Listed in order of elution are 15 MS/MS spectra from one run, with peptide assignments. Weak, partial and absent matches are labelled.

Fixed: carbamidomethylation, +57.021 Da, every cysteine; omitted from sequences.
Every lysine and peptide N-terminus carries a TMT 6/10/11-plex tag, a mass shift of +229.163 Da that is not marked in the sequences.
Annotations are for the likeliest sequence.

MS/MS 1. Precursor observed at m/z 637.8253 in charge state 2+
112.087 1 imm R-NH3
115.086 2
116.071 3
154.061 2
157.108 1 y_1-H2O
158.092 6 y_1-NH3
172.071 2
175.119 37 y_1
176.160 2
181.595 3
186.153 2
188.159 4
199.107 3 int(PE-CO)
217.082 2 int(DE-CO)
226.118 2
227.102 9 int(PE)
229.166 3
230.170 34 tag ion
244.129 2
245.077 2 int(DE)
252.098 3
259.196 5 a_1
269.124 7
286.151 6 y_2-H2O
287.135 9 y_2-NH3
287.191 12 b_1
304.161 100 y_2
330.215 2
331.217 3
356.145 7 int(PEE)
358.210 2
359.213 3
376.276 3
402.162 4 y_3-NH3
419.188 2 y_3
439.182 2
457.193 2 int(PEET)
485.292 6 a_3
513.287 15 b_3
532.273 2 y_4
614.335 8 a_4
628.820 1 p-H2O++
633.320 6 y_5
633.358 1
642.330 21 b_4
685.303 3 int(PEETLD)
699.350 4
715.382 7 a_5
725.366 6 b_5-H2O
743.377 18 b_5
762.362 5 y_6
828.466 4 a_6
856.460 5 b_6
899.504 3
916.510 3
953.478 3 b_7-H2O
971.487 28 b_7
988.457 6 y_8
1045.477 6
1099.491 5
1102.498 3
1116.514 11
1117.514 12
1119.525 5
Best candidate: GPEETLDER
ID confidence: 99%
Mods: only the fixed ones
Monoisotopic mass: 1273.6353 Da
Error: +0.6 ppm

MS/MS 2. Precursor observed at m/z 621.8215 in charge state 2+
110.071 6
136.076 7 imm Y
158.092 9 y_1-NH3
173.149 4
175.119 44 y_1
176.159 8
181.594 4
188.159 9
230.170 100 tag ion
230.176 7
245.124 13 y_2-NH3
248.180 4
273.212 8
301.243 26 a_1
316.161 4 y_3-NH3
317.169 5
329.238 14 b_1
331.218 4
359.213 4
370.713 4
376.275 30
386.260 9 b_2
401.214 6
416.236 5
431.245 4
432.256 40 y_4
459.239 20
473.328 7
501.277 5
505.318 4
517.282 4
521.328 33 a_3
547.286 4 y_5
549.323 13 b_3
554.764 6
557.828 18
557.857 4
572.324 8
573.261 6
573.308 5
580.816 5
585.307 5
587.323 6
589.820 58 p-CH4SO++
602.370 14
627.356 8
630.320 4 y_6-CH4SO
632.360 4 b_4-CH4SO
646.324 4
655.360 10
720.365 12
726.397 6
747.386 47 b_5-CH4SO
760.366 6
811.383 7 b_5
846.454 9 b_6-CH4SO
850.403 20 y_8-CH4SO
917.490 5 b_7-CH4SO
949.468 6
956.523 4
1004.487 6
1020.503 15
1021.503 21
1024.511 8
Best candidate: VGYM(ox)DVASR
ID confidence: 99%
Mods: oxidation on M4
Monoisotopic mass: 1241.6277 Da
Error: +0.6 ppm

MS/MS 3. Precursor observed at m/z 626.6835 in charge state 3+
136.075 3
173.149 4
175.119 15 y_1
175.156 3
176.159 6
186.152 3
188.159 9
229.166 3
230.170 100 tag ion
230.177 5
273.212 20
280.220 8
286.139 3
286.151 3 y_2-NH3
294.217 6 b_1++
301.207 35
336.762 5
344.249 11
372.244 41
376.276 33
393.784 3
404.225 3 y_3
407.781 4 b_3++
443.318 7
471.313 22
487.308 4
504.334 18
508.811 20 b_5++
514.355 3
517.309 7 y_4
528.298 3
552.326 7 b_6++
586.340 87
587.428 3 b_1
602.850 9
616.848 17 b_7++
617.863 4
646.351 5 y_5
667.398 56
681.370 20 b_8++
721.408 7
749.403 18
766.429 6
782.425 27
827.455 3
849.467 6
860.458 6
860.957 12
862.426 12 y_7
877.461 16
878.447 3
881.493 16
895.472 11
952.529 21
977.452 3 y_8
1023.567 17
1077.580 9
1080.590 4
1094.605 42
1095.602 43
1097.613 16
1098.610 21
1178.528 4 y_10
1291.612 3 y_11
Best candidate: KINSDSEELTQR
ID confidence: 90%
Mods: only the fixed ones
Monoisotopic mass: 1877.0260 Da
Error: +1.4 ppm
Likely co-fragmented peptide: AAVDYQK, charge 2, m/z 626.87; its peaks: 372.244 (b_2), 376.276 (y_1), 471.313 (b_3), 504.334 (y_2), 586.340 (b_4), 667.398 (y_3), 749.403 (b_5), 782.425 (y_4), 877.461 (b_6), 881.493 (y_5), 952.529 (y_6)

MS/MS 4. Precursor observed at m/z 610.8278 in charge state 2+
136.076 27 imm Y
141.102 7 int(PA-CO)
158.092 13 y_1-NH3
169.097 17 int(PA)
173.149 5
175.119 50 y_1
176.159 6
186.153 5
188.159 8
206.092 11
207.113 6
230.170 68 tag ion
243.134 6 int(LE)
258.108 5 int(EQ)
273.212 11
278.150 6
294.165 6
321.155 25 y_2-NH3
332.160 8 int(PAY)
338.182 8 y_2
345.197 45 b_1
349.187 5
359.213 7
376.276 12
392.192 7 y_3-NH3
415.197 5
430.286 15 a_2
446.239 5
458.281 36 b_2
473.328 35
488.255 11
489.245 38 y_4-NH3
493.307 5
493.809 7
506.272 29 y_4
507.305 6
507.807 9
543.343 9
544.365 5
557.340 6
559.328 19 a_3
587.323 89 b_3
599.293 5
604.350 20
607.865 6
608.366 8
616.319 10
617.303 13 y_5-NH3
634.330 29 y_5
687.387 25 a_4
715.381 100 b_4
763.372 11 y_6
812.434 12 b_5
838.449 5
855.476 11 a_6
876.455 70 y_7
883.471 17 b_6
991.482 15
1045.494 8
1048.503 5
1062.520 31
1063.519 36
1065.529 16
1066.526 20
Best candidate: DLEQPAYR
ID confidence: 99%
Mods: only the fixed ones
Monoisotopic mass: 1219.6400 Da
Error: +0.9 ppm

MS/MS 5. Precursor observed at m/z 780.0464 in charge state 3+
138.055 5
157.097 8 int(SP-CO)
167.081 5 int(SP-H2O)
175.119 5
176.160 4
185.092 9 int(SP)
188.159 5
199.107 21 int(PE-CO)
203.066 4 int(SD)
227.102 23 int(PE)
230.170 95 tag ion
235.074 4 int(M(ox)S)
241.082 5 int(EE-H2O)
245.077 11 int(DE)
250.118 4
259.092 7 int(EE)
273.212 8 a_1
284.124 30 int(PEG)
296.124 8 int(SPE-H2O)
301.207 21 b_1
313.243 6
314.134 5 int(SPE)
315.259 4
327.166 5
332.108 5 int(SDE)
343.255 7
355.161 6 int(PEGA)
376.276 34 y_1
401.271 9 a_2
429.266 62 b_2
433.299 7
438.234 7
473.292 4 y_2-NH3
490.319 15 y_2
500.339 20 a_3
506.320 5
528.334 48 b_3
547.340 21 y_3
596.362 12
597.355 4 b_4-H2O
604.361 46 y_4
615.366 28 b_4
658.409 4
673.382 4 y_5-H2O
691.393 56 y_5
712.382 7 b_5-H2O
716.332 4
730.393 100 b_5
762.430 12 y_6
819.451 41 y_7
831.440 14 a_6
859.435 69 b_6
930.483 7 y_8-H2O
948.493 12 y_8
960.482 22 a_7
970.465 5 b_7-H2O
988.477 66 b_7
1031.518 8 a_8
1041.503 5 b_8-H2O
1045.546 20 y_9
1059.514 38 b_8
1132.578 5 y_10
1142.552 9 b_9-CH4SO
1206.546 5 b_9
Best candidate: AQVSDEEAM(ox)SPEGASGGNK
ID confidence: 99%
Mods: oxidation on M9
Monoisotopic mass: 2337.1160 Da
Error: +0.6 ppm

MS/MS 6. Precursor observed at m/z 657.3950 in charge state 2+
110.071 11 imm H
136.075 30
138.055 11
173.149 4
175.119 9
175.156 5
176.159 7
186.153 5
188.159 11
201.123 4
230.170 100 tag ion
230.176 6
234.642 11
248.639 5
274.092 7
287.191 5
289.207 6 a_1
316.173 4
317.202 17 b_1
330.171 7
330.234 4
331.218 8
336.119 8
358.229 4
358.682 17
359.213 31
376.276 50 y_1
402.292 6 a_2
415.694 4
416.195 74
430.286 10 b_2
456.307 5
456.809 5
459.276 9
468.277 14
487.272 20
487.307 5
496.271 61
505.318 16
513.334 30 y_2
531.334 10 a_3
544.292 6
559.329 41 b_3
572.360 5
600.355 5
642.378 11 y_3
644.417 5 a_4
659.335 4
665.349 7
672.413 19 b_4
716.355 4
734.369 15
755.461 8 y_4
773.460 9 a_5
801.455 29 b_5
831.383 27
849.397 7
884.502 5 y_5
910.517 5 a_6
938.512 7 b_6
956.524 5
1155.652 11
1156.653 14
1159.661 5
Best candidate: SLELEHK
ID confidence: 99%
Mods: only the fixed ones
Monoisotopic mass: 1312.7756 Da
Error: -0.2 ppm

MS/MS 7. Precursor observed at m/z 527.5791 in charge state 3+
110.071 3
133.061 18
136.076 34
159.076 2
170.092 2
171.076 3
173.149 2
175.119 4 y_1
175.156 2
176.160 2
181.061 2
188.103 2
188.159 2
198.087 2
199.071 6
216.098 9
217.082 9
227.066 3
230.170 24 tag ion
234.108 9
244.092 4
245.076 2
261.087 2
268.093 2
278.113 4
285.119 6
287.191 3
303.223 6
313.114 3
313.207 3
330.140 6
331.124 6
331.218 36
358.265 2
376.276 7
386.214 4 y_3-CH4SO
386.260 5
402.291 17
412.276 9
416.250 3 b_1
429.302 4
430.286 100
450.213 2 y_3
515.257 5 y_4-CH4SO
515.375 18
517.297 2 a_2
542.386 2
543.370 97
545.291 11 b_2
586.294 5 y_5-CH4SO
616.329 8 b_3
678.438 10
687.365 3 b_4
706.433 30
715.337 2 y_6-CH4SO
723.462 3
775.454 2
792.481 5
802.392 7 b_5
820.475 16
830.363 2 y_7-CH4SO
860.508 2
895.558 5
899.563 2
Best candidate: WEAADEAEQM(ox)R
ID confidence: 90%
Mods: oxidation on M10
Monoisotopic mass: 1579.7140 Da
Error: +1.0 ppm

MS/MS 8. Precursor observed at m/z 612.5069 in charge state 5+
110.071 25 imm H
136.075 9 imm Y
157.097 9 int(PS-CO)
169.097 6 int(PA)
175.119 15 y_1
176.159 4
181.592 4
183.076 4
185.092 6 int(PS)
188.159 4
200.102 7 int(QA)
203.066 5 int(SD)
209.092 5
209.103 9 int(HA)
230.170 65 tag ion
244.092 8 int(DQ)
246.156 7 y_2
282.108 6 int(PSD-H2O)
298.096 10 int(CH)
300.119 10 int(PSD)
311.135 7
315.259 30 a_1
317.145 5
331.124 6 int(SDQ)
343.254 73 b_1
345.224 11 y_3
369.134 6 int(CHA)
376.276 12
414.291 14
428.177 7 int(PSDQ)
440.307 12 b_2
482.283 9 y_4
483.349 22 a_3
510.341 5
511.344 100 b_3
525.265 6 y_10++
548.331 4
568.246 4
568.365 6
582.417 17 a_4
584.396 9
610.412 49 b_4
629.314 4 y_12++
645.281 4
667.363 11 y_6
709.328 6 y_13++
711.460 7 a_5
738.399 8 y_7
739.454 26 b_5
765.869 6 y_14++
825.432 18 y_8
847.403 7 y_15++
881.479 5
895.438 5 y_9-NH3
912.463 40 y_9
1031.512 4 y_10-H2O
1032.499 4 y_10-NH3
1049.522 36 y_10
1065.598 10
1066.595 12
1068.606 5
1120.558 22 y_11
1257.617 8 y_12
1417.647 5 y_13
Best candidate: LPAVEPSDQAQYLCHAHSSAGQHVAR
ID confidence: 99%
Mods: only the fixed ones
Monoisotopic mass: 3057.5042 Da
Error: -2.0 ppm

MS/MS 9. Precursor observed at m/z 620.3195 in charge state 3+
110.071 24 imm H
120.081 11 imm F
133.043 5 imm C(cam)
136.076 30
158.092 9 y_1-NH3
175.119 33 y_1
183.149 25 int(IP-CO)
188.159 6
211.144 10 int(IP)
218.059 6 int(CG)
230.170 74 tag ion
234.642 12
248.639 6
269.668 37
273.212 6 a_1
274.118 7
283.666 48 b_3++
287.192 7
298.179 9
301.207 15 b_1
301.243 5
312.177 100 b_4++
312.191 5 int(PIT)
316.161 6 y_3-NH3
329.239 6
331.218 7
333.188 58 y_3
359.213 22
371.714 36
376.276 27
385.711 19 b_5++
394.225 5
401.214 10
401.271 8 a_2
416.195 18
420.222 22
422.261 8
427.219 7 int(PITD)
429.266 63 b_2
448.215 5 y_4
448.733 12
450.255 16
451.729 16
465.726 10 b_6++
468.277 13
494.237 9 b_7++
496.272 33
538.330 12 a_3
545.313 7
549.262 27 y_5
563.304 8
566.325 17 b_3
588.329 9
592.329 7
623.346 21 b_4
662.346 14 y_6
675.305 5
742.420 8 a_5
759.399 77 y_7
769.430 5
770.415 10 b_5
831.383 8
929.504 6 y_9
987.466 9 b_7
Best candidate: AQHGFCGIPITDTGR
ID confidence: 99%
Mods: only the fixed ones
Monoisotopic mass: 1857.9359 Da
Error: +0.4 ppm

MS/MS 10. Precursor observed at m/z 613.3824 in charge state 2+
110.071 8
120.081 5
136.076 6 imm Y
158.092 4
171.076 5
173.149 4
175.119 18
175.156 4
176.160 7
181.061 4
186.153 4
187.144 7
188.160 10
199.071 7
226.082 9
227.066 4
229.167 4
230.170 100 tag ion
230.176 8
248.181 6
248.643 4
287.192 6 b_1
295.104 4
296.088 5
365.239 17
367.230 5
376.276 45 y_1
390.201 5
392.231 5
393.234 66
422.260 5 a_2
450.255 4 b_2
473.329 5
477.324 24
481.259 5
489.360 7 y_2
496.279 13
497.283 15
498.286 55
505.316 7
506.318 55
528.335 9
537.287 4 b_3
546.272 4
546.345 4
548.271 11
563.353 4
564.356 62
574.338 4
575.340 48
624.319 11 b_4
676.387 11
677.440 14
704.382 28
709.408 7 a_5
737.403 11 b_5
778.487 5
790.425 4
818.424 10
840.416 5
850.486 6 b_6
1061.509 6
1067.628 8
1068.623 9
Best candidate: GYSSLLK
ID confidence: 90%
Mods: only the fixed ones
Monoisotopic mass: 1224.7484 Da
Error: +1.5 ppm

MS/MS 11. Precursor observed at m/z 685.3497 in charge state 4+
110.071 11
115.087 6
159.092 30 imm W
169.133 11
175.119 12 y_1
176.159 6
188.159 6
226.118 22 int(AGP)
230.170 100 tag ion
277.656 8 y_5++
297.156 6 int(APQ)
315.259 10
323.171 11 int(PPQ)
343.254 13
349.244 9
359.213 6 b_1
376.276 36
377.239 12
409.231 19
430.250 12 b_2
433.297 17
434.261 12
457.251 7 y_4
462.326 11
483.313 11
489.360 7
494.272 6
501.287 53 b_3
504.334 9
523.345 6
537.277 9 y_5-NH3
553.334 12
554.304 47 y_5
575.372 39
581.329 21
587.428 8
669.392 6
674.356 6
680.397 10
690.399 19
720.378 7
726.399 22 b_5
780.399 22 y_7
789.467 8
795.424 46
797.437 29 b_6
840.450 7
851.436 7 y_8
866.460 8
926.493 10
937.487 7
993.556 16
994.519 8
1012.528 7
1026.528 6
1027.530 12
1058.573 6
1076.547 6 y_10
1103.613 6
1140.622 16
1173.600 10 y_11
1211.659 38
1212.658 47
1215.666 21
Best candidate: EAAPQAWAGPVEEPPQAPEPPQGR
ID confidence: 99%
Mods: only the fixed ones
Monoisotopic mass: 2737.3663 Da
Error: +1.2 ppm
Likely co-fragmented peptide: FGFVDAQK, charge 2, m/z 685.40; its peaks: 376.276 (y_1), 434.261 (b_2), 504.334 (y_2), 575.372 (y_3), 581.329 (b_3), 680.397 (b_4), 690.399 (y_4), 789.467 (y_5), 795.424 (b_5), 866.460 (b_6), 993.556 (y_7), 994.519 (b_7)

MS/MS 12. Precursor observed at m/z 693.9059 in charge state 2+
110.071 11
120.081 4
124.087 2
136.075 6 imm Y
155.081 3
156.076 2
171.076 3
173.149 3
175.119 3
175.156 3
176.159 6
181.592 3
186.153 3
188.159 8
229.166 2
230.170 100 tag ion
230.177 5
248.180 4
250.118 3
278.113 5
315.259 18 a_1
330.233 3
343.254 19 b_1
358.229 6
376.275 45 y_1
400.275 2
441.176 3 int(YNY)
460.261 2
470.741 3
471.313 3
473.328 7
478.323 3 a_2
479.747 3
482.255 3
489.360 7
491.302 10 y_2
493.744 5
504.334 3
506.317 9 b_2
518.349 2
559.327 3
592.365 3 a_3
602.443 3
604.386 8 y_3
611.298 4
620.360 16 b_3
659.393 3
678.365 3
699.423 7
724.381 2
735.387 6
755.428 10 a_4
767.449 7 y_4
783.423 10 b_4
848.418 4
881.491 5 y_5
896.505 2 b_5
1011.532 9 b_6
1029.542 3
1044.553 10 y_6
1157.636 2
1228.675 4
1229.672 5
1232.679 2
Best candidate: LYNYLDK
ID confidence: 55%
Runners-up: IYNYLDK (confidence 45%)

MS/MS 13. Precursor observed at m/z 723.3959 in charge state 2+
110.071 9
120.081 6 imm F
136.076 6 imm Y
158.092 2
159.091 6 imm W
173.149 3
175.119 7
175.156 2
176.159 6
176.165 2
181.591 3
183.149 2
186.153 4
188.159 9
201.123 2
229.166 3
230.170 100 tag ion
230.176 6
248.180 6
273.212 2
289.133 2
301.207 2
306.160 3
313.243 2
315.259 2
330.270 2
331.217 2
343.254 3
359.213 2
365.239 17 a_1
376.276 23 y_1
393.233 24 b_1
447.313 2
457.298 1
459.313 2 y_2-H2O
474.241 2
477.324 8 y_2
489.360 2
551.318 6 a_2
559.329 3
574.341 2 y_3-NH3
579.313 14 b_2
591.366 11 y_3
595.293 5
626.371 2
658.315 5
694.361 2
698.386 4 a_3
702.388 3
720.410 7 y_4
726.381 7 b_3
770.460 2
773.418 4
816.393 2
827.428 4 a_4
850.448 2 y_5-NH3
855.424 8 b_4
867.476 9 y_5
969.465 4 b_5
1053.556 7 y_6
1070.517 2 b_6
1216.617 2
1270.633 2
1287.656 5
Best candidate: YWFENTK
ID confidence: 99%
Mods: only the fixed ones
Monoisotopic mass: 1444.7756 Da
Error: +1.1 ppm

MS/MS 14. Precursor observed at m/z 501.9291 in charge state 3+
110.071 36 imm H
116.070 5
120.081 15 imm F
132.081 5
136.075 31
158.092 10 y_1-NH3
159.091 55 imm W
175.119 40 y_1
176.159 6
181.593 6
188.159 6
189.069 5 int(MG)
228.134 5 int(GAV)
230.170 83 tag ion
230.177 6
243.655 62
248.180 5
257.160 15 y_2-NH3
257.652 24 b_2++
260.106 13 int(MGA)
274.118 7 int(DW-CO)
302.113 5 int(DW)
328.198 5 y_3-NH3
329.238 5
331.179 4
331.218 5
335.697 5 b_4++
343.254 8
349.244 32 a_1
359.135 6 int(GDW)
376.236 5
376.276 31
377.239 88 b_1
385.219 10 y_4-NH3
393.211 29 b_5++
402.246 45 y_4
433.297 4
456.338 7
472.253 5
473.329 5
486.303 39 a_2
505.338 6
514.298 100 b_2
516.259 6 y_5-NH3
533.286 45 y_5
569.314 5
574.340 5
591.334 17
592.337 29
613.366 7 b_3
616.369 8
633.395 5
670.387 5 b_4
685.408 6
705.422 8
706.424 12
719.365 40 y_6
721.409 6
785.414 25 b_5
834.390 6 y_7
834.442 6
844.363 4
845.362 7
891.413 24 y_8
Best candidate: FHVGDWMGAVR
ID confidence: 99%
Mods: only the fixed ones
Monoisotopic mass: 1502.7655 Da
Error: -0.0 ppm

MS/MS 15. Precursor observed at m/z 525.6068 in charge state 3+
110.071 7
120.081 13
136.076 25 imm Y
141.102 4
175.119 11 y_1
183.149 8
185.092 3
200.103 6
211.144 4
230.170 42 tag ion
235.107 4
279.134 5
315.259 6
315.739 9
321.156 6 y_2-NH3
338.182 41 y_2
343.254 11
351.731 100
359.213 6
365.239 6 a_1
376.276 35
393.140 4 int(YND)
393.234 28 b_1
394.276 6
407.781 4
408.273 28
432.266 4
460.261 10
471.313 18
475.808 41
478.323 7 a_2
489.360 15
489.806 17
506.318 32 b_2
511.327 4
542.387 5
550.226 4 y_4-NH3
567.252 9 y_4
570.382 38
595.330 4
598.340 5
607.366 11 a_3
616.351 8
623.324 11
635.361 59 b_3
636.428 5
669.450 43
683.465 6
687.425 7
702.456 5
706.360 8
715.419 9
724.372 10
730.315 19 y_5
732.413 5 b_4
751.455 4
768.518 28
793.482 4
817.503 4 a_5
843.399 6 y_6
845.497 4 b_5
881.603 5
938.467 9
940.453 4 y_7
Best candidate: YLEPLYNDYR
ID confidence: 99%
Mods: only the fixed ones
Monoisotopic mass: 1573.7979 Da
Error: +0.4 ppm

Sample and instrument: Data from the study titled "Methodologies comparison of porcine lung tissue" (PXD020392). The sample analysed here came from Sus scrofa domesticus. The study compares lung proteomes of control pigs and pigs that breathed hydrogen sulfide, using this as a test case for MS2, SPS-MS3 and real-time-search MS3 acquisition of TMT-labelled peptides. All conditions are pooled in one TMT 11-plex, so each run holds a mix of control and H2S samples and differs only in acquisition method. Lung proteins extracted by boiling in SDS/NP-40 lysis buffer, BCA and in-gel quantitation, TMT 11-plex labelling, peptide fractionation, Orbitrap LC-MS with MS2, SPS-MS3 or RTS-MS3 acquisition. The sample: material: lung tissue; tmt mix: control and hydrogen sulfide inhalation lung samples; fraction: fraction 4. The proteins had been digested by trypsin. Recorded with HCD fragmentation (instrument: Orbitrap Fusion Lumos).